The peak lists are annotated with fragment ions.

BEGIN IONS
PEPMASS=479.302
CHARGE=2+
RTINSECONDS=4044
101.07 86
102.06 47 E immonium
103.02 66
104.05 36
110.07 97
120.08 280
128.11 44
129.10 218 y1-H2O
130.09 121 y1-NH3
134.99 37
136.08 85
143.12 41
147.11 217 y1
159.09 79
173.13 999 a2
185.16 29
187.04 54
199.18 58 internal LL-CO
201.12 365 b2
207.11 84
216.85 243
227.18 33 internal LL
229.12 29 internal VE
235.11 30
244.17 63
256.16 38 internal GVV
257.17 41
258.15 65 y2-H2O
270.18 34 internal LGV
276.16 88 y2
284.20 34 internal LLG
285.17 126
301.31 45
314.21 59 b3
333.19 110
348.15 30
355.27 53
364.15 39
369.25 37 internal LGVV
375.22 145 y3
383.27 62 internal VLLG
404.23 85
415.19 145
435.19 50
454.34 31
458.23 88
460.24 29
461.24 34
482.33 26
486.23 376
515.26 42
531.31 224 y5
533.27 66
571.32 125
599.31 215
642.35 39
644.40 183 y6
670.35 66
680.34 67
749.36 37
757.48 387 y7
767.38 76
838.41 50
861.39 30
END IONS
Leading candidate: TVLLGVVEK
Conf.: secure, 99%
Modifications: none
Molecular formula: C44H80N10O13
Bond coverage: 6 of 8
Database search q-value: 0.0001
Precursor neutral mass: 956.589 Da
Looks chimeric with: REEALASFEAWK, charge 3, m/z 479.58; its peaks: 333.19 is y2 | 404.23 is y3 | 415.19 is b3 | 486.23 is b4 | 533.27 is y4 | 599.31 is b5 | 670.35 is b6 | 680.34 is y5 | 767.38 is y6 | 838.41 is y7

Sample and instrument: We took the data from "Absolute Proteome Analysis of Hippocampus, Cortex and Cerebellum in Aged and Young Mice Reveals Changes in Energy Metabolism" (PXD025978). The biological source of the sample is Mus musculus. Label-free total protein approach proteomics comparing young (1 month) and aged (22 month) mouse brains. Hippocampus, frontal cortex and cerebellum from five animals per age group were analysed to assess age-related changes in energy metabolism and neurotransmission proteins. Protein digestion was performed with trypsin. Spectra from Q Exactive HF, fragmentation method HCD.